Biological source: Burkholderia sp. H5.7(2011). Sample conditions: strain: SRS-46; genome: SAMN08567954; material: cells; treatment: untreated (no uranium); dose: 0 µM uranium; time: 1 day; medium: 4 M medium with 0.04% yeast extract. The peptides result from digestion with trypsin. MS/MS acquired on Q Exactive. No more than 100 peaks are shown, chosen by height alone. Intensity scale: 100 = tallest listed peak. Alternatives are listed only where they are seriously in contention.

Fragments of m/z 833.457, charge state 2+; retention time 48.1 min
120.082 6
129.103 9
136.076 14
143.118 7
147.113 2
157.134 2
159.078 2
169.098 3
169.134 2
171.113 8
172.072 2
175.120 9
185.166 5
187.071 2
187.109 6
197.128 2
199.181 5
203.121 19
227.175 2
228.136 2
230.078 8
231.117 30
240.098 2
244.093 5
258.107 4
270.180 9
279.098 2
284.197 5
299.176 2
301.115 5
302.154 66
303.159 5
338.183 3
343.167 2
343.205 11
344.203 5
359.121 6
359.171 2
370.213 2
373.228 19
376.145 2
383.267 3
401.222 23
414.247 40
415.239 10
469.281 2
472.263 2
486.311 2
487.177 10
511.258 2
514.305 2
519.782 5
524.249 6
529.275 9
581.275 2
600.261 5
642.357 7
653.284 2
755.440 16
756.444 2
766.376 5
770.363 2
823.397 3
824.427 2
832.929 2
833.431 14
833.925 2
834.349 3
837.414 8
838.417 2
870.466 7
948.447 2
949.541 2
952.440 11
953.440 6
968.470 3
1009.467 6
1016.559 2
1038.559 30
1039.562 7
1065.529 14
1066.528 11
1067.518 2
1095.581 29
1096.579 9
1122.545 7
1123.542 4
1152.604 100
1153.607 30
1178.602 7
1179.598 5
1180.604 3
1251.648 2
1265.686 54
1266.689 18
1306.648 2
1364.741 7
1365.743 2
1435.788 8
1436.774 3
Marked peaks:
y(1) 175.120
y(3) 343.205
y(4) 414.247
y(5) 529.275
y(6) 642.357
y(7) 755.440
y(8) 870.466
y(10) 1038.559
y(10)++ 519.782
y(11) 1095.581
y(12) 1152.604
y(13) 1265.686
y(14) 1364.741
y(15) 1435.788
b(2) 231.117
b(3) 302.154
b(4) 401.222
b(5) 514.305
y(5)-H2O 511.258
a(2) 203.121
a(4) 373.228
a(5) 486.311
int VA-CO 143.118
int AD-CO 159.078
int PA 169.098
int VA 171.113
int AD 187.071
int LI-CO 199.181
int LI 227.175
int LGG 228.136
int VAV 270.180
int AVL 284.197
int VAVL 383.267
b(3) 13C 303.159
y(7) 13C 756.444
y(10) 13C 1039.562
y(11) 13C 1096.579
y(12) 13C 1153.607
y(13) 13C 1266.689
y(14) 13C 1365.743
Hits:
1) MVAVLGGPADLIDAPAR (0.45)
2) MVVALGGPADLIDAPAR (0.30)
The peaks leave doubt about the order of one residue pair.